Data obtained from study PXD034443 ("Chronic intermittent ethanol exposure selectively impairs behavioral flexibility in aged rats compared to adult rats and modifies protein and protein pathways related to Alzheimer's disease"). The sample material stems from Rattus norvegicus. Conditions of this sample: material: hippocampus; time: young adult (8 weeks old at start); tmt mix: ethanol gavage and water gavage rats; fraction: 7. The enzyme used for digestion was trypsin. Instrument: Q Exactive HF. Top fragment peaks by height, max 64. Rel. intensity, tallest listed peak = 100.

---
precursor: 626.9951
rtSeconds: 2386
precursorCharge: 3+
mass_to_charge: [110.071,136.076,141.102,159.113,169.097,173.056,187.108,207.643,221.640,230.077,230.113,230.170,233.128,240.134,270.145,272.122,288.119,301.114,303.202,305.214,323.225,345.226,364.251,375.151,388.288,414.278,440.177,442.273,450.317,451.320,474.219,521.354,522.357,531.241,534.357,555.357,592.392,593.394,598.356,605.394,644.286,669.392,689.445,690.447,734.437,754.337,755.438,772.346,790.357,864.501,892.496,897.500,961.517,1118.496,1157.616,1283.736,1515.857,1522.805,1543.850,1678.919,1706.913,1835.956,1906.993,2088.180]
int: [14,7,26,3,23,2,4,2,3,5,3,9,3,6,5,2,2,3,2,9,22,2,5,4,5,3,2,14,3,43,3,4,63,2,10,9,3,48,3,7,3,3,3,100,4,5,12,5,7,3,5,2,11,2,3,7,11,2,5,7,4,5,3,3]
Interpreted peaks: 451.320 [y1] | 522.357 [y2] | 593.394 [y3] | 690.447 [y4] | 187.108 [b2] | 474.219 [b5] | 790.357 [b8] | 1118.496 [b12] | 169.097 [b2-H2O] | 270.145 [b3-H2O] | 644.286 [b7-H2O] | 772.346 [b8-H2O] | 159.113 [a2] | 173.056 [DG internal] | 230.077 [DGG internal] | 230.113 [TQ internal] | 240.134 [APA internal] | 272.122 [VDG internal] | 288.119 [TAD internal] | 301.114 [DGGA internal] | 375.151 [STAD internal] | 305.214 [cleaved tag]
Proposed peptide: VSTADSTQVDGGAPAAK(tmtpro) (prob. 0.99)
PTMs: a TMTpro tag on K17 | Molecular formula: C72[13C]7H132N20[15N]2O30 | Cleavages seen: 8 of 16 | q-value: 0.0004 | Organism: Rattus norvegicus | Precursor neutral mass: 1877.963 Da | Order taken from the database: V1-S2, T3-D5, S6-Q8, V9-G12